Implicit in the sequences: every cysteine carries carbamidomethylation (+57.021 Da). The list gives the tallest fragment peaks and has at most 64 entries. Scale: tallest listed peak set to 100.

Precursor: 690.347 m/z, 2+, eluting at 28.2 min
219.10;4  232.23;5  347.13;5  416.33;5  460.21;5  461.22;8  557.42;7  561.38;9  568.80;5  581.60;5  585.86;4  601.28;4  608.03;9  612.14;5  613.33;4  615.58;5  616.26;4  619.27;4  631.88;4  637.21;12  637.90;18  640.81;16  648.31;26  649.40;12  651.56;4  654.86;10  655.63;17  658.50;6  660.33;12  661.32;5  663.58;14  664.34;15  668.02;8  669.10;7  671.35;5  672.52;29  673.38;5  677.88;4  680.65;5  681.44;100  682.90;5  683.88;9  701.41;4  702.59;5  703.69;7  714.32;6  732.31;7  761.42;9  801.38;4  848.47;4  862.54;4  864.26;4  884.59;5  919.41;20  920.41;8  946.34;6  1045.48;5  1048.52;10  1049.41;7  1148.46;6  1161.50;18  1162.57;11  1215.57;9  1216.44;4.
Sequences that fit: {"AM[Oxidation]LEGTLSTLDGR": 0.99}
Monoisotopic mass: 1378.6762 Da
Backbone bonds with an ion: 11 of 12
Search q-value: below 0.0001
Fragment assignments: {"y2 +GR": 232.23, "y3 +D": 347.13, "y4 +L": 460.21, "y5 +T": 561.38, "y6 +S": 648.31, "y7 +L": 761.42, "y8 +T": 862.54, "y9 +G": 919.41, "y10 +E": 1048.52, "y11 +L": 1161.50, "y12 2+ +M[Oxidation]": 654.86, "b2 +AM[Oxidation]": 219.10, "b4 +LE": 461.22, "b6 +GT": 619.27, "b7 +L": 732.31, "b9 +ST": 920.41, "b11 +LD": 1148.46, "b6-H2O": 601.28, "b7-H2O": 714.32, "b8-H2O": 801.38, "precursor-H2O 2+": 681.44, "y6 isotope": 649.40, "y10 isotope": 1049.41, "y11 isotope": 1162.57}

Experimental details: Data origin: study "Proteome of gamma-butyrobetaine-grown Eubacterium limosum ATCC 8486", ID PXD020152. Source species: Eubacterium limosum. The sample: strain: ATCC 8486; genome: CP019962.1; material: cells; treatment: gamma-butyrobetaine as growth substrate; dose: 50 mM; medium: defined anaerobic low salt medium. Digestion: trypsin. Instrument = Orbitrap Fusion. Fragment tolerance: 0.5 m/z.